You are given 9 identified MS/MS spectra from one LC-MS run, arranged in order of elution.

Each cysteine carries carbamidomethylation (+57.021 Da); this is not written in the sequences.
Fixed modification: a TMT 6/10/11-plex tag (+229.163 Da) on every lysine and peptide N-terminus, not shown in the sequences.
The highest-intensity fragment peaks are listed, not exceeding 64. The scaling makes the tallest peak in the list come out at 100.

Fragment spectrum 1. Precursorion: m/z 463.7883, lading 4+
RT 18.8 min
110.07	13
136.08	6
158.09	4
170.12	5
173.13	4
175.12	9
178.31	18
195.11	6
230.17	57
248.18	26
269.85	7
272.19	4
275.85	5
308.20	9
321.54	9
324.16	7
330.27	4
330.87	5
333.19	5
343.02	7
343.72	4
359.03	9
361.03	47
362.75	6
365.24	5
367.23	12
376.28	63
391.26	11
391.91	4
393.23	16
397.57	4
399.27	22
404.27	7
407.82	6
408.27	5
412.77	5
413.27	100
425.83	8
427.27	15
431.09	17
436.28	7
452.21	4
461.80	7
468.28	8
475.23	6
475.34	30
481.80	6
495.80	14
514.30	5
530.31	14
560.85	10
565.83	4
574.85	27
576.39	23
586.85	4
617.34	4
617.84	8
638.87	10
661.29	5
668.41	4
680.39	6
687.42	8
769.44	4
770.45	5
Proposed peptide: HTKPPEQTVK, probability 0.99
Intensity explained: 51%
Cleavages seen: 8 of 9
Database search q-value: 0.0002
Measured neutral mass: 1851.124 Da
Fragment matches:
110.07	Imm-H
195.11	PP internal
230.17	tag ion
275.85	b_3^3
308.20	b_4^3
324.16	PPE internal
343.72	y_4-H2O^2
367.23	b_1
376.28	y_1
404.27	b_3-H2O^2
413.27	b_3^2
452.21	PPEQ internal
461.80	b_4^2
468.28	b_2
475.34	y_2
514.30	y_7^2
574.85	b_6^2
576.39	y_3
638.87	b_7^2
680.39	b_8-H2O^2
687.42	y_4-NH3

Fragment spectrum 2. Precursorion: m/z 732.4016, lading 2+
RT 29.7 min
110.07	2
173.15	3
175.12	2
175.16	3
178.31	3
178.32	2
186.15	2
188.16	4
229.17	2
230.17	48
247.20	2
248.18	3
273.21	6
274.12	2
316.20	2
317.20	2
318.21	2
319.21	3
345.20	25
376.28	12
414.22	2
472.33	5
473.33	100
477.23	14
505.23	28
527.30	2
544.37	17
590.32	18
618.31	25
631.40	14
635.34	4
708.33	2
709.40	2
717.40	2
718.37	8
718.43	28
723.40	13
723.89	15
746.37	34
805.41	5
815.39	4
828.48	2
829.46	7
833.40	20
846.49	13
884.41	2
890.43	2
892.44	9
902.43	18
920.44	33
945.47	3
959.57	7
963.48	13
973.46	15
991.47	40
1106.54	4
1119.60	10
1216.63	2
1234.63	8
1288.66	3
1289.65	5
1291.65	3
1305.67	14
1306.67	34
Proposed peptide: DCLQSSAPK, probability 0.99
Intensity explained: 82%
Cleavages seen: 8 of 8
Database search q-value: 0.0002
Measured neutral mass: 1462.789 Da
Fragment matches:
230.17	tag ion
274.12	CL internal
316.20	y_4^2
317.20	a_1
345.20	b_1
376.28	y_1
473.33	y_2
477.23	a_2
505.23	b_2
544.37	y_3
590.32	a_3
618.31	b_3
631.40	y_4
718.37	a_4
718.43	y_5
723.40	precursor-H2O^2
723.89	precursor-NH3^2
746.37	b_4
805.41	a_5
815.39	b_5-H2O
828.48	y_6-H2O
829.46	y_6-NH3
833.40	b_5
846.49	y_6
892.44	a_6
902.43	b_6-H2O
920.44	b_6
959.57	y_7
963.48	a_7
973.46	b_7-H2O
991.47	b_7
1119.60	y_8

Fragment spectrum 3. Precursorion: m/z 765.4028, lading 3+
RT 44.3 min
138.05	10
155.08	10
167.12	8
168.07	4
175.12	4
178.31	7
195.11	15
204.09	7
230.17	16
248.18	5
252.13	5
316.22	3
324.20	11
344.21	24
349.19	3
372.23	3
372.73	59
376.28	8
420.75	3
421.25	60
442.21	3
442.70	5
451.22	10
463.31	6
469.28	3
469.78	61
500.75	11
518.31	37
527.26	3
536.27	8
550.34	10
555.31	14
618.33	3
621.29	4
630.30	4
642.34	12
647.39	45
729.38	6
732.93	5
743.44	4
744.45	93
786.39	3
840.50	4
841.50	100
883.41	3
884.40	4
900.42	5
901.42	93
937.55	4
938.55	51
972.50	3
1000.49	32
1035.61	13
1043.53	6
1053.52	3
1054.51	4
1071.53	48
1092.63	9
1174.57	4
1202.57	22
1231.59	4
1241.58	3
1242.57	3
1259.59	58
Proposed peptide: NPNSSGDVAMGPPPPPSSK, probability 0.99
Intensity explained: 89%
Cleavages seen: 17 of 18
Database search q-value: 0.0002
Measured neutral mass: 2293.187 Da
Fragment matches:
155.08	GP internal
167.12	PP-CO internal
195.11	PP internal
230.17	tag ion
252.13	GPP internal
316.22	a_1
324.20	y_4^2
344.21	b_1
349.19	GPPP internal
372.73	y_5^2
376.28	y_1
421.25	y_6^2
463.31	y_2
469.78	y_7^2
518.31	y_8^2
550.34	y_3
555.31	b_3
642.34	b_4
647.39	y_4
729.38	b_5
744.45	y_5
786.39	b_6
841.50	y_6
883.41	b_7-H2O
884.40	b_7-NH3
901.42	b_7
938.55	y_7
972.50	a_8
1000.49	b_8
1035.61	y_8
1043.53	a_9
1053.52	b_9-H2O
1054.51	b_9-NH3
1071.53	b_9
1092.63	y_9
1174.57	a_10
1202.57	b_10
1231.59	a_11
1241.58	b_11-H2O
1242.57	b_11-NH3
1259.59	b_11

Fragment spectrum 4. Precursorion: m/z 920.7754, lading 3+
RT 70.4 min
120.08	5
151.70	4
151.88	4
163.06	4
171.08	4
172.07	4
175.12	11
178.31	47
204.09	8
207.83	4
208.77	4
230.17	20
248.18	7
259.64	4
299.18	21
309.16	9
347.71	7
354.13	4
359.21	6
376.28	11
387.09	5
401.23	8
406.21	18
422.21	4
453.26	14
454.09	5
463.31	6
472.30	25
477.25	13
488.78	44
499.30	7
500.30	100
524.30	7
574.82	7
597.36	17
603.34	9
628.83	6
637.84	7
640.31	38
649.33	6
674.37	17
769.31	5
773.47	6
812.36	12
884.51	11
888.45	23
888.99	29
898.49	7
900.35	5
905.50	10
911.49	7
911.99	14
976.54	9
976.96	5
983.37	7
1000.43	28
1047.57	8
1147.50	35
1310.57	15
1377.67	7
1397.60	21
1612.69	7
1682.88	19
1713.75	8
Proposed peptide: GNVPPPNAATSGASYFSTGDGSSSFR, probability 0.99
Intensity explained: 49%
Cleavages seen: 14 of 25
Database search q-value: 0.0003
From protein: (thale cress) hypothetical protein (At4g28480, A0A178V4Q1)
Residues: 76-101
Measured neutral mass: 2759.304 Da
Fragment matches:
120.08	Imm-F
175.12	y_1
230.17	tag ion
309.16	PPN internal
401.23	b_2
406.21	PPPN internal
472.30	a_3
477.25	PPPNA internal
500.30	b_3
597.36	b_4
640.31	y_6
812.36	y_8
905.50	b_7
976.54	b_8
1000.43	y_10
1047.57	b_9
1147.50	y_11
1310.57	y_12
1397.60	y_13
1612.69	y_16
1713.75	y_17

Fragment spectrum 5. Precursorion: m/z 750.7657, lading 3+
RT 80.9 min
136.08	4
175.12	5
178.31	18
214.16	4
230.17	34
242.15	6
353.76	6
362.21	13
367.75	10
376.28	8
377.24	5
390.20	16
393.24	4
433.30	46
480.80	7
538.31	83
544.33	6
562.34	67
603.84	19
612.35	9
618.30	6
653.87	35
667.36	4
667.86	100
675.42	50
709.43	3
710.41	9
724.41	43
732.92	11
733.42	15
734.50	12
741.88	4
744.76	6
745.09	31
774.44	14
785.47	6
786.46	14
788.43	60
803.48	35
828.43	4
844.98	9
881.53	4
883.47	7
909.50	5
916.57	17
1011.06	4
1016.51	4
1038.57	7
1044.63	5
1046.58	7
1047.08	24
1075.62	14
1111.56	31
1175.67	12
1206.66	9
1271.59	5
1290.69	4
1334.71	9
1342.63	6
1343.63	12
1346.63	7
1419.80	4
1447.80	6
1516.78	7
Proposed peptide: FKPEDMQLQIEGK, probability 0.99
Intensity explained: 72%
Cleavages seen: 11 of 12
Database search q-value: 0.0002
Measured neutral mass: 2249.275 Da
Fragment matches:
214.16	QL-CO internal
230.17	tag ion
242.15	QL internal
367.75	b_2^2
376.28	y_1
377.24	b_1
393.24	y_5-H2O^2
433.30	y_2
480.80	b_4^2
538.31	b_5^2
544.33	y_3-H2O
562.34	y_3
603.84	b_6^2
667.86	b_7^2
675.42	y_4
724.41	b_8^2
734.50	b_2
744.76	precursor-H2O^3
745.09	precursor-NH3^3
785.47	y_5-H2O
786.46	y_5-NH3
788.43	b_9^2
803.48	y_5
844.98	b_10^2
909.50	b_11^2
916.57	y_6
1044.63	y_7
1075.62	b_5
1175.67	y_8
1206.66	b_6
1290.69	y_9
1334.71	b_7
1447.80	b_8
1516.78	y_11
Looks chimeric with: CPMPISTYFR, charge 2, m/z 750.88; its peaks: y_1 175.12, b_3 618.30, b_5 828.43, y_7 883.47, b_7 1016.51, y_9 1111.56

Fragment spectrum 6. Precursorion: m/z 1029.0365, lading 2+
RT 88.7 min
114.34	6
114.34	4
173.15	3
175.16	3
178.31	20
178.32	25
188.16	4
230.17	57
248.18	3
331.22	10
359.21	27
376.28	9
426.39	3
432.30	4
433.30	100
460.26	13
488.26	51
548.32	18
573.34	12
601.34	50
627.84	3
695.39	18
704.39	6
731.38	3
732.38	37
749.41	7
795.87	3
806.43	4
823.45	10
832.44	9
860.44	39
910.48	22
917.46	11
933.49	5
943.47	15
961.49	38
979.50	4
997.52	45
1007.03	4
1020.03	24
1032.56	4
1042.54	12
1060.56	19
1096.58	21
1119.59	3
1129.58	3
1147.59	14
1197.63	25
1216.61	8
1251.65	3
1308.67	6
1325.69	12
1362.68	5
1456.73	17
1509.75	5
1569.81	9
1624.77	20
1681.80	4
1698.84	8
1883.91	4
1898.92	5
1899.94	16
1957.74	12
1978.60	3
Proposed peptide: EELMQTVSSQFDGK, probability 0.99
Intensity explained: 84%
Cleavages seen: 13 of 13
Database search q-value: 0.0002
Measured neutral mass: 2056.058 Da
Fragment matches:
230.17	tag ion
331.22	a_1
359.21	b_1
376.28	y_1
433.30	y_2
460.26	a_2
488.26	b_2
548.32	y_3
573.34	a_3
601.34	b_3
695.39	y_4
704.39	a_4
732.38	b_4
806.43	y_5-NH3
823.45	y_5
832.44	a_5
860.44	b_5
910.48	y_6
933.49	a_6
943.47	b_6-H2O
961.49	b_6
979.50	y_7-H2O
997.52	y_7
1020.03	precursor-H2O^2
1032.56	a_7
1042.54	b_7-H2O
1060.56	b_7
1096.58	y_8
1119.59	a_8
1129.58	b_8-H2O
1147.59	b_8
1197.63	y_9
1216.61	b_9-H2O
1308.67	y_10-NH3
1325.69	y_10
1362.68	b_10
1456.73	y_11
1509.75	b_11
1569.81	y_12
1624.77	b_12
1681.80	b_13

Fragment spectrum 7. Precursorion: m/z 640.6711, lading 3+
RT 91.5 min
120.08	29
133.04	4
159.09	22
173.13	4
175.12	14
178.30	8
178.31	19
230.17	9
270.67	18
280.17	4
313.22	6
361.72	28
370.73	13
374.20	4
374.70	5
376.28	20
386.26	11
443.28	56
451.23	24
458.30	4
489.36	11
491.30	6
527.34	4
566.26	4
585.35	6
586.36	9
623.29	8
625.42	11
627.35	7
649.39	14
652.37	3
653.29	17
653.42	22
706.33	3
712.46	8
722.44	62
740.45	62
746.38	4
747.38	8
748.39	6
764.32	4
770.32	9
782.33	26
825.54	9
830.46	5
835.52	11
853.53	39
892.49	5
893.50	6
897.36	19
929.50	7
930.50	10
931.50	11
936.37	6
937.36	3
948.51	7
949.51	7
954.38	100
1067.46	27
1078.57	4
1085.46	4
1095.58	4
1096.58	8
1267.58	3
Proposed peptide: GVGPISLIGDESDFER, probability 0.99
Intensity explained: 63%
Cleavages seen: 12 of 15
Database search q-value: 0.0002
Measured neutral mass: 1918.991 Da
Fragment matches:
120.08	Imm-F
175.12	y_1
230.17	tag ion
386.26	b_2
443.28	b_3
451.23	y_3
566.26	y_4
625.42	a_5
653.29	y_5
653.42	b_5
712.46	a_6
722.44	b_6-H2O
740.45	b_6
764.32	y_6-H2O
782.33	y_6
825.54	a_7
835.52	b_7-H2O
853.53	b_7
897.36	y_7
936.37	y_8-H2O
937.36	y_8-NH3
954.38	y_8
1067.46	y_9
1267.58	y_11
Looks chimeric with: YDDM[+15.9949]WAGWCIK, charge 3, m/z 640.31; its peaks: y_1 376.28, y_2 489.36, b_3 623.29, y_3 649.39, b_4 770.32, y_5 892.49

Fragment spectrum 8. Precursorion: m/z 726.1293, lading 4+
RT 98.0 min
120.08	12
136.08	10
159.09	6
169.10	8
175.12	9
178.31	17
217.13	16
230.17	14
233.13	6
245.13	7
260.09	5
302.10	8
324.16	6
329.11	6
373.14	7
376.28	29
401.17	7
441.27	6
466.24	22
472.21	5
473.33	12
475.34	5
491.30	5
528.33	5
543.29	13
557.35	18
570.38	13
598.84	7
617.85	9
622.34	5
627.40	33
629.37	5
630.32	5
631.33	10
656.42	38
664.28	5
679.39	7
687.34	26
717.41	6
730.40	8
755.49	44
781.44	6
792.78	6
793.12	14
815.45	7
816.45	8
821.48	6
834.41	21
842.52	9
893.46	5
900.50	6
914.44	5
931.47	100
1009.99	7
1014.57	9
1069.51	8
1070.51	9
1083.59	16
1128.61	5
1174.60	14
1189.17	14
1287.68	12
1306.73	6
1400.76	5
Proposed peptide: VVEVVSGDCLIVADDAVPFGSPAAER, probability 0.99
Intensity explained: 55%
Cleavages seen: 14 of 25
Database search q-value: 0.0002
Measured neutral mass: 2900.488 Da
Fragment matches:
120.08	Imm-F
169.10	PA internal
175.12	y_1
217.13	PF-CO internal
230.17	tag ion
245.13	PF internal
260.09	SGD internal
302.10	ADD internal
373.14	ADDA internal
401.17	VADD internal
466.24	y_9^2
543.29	y_5
557.35	b_3
630.32	y_6
656.42	b_4
687.34	y_7
755.49	b_5
834.41	y_8
842.52	b_6
914.44	y_9-NH3
931.47	y_9
1014.57	b_8
1174.60	b_9
1287.68	b_10
1400.76	b_11
Looks chimeric with: GTGADVIGLDWTVDMADGR, charge 3, m/z 726.70; its peaks: b_5 631.33, y_6 664.28, b_6 730.40, b_8 900.50, b_10 1128.61

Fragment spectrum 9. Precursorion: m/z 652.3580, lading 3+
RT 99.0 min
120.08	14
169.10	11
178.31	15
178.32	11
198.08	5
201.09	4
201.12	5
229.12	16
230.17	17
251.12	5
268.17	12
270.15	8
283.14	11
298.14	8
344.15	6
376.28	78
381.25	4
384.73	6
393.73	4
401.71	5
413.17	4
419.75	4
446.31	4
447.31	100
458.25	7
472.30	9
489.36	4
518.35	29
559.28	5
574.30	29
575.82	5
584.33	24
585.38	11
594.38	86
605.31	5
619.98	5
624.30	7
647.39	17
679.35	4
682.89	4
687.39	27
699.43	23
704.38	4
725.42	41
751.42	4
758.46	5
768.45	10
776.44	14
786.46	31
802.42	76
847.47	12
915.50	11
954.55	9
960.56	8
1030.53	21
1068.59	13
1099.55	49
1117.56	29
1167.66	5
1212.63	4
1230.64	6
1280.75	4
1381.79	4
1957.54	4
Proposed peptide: NTEIDLDSLMFAK, probability 0.99
Intensity explained: 60%
Cleavages seen: 10 of 12
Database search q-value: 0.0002
Measured neutral mass: 1954.052 Da
Fragment matches:
120.08	Imm-F
201.12	SL internal
229.12	ID internal
230.17	tag ion
344.15	DLD internal
376.28	y_1
447.31	y_2
574.30	b_3
594.38	y_3
687.39	b_4
725.42	y_4
802.42	b_5
915.50	b_6
1030.53	b_7
1099.55	b_8-H2O
1117.56	b_8
1212.63	b_9-H2O
1230.64	b_9
Looks chimeric with: ELINSPANVLTPAVLAEEAAK, charge 4, m/z 652.88; its peaks: b_2 472.30, y_3 518.35, b_3 585.38, y_4 647.39, b_4 699.43, y_5 776.44, b_5 786.46, y_6 847.47, b_7 954.55, y_7 960.56, b_8 1068.59, b_9 1167.66, b_10 1280.75, b_11 1381.79

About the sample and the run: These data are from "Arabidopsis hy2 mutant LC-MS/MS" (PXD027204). Species sampled: Arabidopsis thaliana. The study asks how the phytochromobilin synthase gene HY2 takes part in the salt stress response of Arabidopsis. Seedlings of wild type (Col-4) and the hy2 mutant were treated with 200 mM NaCl or water (mock) for 5 h. Proteins were compared by TMT6-labelled quantitative proteomics with peptide pre-fractionation. Sample details: strain: Col-4; material: seedlings; genotype: wild type; medium: half-strength Murashige and Skoog, 1% sucrose, agar; fraction: 5. The proteins underwent trypsin digestion. Data were collected with HCD fragmentation on Orbitrap Fusion Lumos.